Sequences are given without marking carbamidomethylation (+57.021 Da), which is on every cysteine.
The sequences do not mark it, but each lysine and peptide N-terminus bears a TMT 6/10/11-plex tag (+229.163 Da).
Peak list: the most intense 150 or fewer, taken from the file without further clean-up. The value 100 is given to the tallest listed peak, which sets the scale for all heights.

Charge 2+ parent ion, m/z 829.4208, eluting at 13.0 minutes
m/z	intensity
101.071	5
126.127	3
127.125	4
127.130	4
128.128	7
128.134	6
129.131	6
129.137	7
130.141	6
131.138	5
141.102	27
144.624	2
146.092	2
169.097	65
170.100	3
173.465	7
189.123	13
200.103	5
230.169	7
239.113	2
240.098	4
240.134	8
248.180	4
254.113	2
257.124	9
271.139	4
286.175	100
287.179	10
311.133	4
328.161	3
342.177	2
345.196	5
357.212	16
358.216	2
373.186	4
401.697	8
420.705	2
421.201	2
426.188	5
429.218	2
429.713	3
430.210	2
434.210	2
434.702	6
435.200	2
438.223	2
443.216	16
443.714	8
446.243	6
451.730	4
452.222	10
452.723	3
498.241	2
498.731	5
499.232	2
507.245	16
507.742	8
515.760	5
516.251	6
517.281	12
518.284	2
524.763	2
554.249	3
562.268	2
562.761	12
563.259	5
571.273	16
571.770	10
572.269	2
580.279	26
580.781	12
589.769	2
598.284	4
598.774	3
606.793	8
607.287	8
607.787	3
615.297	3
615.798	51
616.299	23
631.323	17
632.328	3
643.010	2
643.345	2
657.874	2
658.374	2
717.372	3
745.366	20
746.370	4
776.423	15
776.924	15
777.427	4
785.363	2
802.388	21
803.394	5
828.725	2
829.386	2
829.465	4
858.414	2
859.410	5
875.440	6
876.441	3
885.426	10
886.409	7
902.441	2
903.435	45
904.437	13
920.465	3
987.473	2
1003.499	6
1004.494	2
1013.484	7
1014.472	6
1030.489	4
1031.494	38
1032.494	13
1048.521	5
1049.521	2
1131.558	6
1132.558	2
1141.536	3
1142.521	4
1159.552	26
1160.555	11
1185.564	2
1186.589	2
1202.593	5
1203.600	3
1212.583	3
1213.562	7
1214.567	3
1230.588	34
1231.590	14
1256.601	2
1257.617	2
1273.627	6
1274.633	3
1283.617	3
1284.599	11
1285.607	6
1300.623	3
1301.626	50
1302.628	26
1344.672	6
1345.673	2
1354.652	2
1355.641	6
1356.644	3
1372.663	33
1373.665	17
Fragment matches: 189.123 = y2; 286.175 = y3; 357.212 = y4; 1212.583 = y13; 345.196 = b1; 446.243 = b2; 517.281 = b3; 631.323 = b4; 745.366 = b5; 802.388 = b6; 903.435 = b7; 1031.494 = b8; 1159.552 = b9; 1230.588 = b10; 1301.626 = b11; 1372.663 = b12; 785.363 = b6-NH3; 885.426 = b7-H2O; 886.409 = b7-NH3; 1013.484 = b8-H2O; 1014.472 = b8-NH3; 1141.536 = b9-H2O; 1142.521 = b9-NH3; 1213.562 = b10-NH3; 1283.617 = b11-H2O; 1284.599 = b11-NH3; 1354.652 = b12-H2O; 1355.641 = b12-NH3; 717.372 = a5; 875.440 = a7; 1003.499 = a8; 1131.558 = a9; 1202.593 = a10; 1273.627 = a11; 1344.672 = a12; 141.102 = int AP-CO; 169.097 = int AP; 200.103 = int QA; 240.134 = int AAP; 257.124 = int QQ; 271.139 = int QAA; 328.161 = int QQA; 342.177 = int QAAA; 101.071 = immonium Q; 230.169 = whole tag; 126.127 = reporter ion; 127.125 = reporter ion; 127.130 = reporter ion; 128.128 = reporter ion; 128.134 = reporter ion; 129.131 = reporter ion; 129.137 = reporter ion; 130.141 = reporter ion; 131.138 = reporter ion; 170.100 = int AP isotope; 287.179 = y3 isotope; 358.216 = y4 isotope; 518.284 = b3 isotope; 632.328 = b4 isotope; 746.370 = b5 isotope; 803.394 = b6 isotope; 876.441 = a7 isotope; 904.437 = b7 isotope; 1004.494 = a8 isotope; 1032.494 = b8 isotope; 1132.558 = a9 isotope; 1160.555 = b9 isotope; 1203.600 = a10 isotope; 1214.567 = b10-NH3 isotope; 1231.590 = b10 isotope; 1274.633 = a11 isotope; 1285.607 = b11-NH3 isotope; 1302.628 = b11 isotope; 1345.673 = a12 isotope; 1356.644 = b12-NH3 isotope; 1373.665 = b12 isotope
First choice: DTANNGTQQAAAPAV [firm, 99%]
PTMs: only the fixed ones
Chemical formula: C65[13C]4H113N20[15N]O26
Theoretical neutral mass: 1656.8270 Da
Precursor error: +0.0 ppm
Bond coverage: 13 of 14
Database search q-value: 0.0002
Source protein: Uncharacterized protein (CTHT_0013550, G0S1G8)
Organism: Chaetomium thermophilum
Neutral mass: 1656.827 Da
Order taken from the database: A14-V15

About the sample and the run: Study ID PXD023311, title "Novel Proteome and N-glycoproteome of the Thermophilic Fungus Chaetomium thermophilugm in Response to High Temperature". Derived from Thermochaetoides thermophila. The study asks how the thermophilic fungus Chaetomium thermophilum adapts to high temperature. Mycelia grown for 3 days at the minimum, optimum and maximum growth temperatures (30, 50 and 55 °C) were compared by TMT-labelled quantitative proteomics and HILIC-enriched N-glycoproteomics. Sample conditions: strain: CGMCC 3.17990; material: mycelium; medium: CCM medium; time: 3 days growth; temperature: 30, 50 and 55 °C mixed in one TMT set; fraction: 3. Proteolysis: trypsin. Instrument and fragmentation method: Q Exactive Plus, HCD.